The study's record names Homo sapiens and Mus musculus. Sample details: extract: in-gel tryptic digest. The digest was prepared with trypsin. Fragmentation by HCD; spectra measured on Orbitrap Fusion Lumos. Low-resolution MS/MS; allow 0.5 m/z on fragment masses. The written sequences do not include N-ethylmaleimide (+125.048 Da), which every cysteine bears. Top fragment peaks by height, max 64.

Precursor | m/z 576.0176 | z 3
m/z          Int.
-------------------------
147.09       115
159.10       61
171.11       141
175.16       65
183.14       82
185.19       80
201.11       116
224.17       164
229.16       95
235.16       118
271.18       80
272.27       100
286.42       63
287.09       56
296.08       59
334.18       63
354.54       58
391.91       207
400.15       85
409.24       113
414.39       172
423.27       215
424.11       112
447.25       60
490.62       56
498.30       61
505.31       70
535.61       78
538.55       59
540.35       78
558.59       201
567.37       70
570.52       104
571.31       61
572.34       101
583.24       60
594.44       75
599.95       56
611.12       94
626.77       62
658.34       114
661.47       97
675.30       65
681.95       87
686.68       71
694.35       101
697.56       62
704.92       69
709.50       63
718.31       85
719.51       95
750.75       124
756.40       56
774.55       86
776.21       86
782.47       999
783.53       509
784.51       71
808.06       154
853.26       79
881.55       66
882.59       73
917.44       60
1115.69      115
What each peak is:
- y1 +R, 175.16
- y5, 572.34
- y7 +PL, 782.47
- y7++, 391.91
- y8 +V, 881.55
- y10 +PH, 1115.69
- y10++, 558.59
- b7++, 423.27
- b7-H2O++, 414.39
- y7 iso1, 783.53
Possible peptides:
1. [Acetyl]-VKEVLPHVPLGVIQR - medium, 80%